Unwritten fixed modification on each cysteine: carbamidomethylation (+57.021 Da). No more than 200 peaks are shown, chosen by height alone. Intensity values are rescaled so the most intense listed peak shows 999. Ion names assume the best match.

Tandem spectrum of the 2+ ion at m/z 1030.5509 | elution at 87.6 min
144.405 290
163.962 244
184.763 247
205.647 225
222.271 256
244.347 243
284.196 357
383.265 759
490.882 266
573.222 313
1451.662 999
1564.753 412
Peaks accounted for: y12 at 1451.662, y13 at 1564.753, b3 at 284.196, b4 at 383.265
Potential peptides:
1. GIIVIIPDAFGWEFVNNR | tentative
Neutral mass: 2059.087 Da

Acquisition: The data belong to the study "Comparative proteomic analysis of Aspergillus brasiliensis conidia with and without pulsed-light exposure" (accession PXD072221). Sample organism: Aspergillus brasiliensis CBS 101740. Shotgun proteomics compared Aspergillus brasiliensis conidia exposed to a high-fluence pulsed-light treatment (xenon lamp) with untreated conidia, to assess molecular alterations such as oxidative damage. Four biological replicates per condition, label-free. Conditions of this sample: strain: CBS 101740; material: conidia; treatment: pulsed light; dose: 1.24 J/cm2. Enzyme used for proteolysis: trypsin. Run on Q Exactive HF.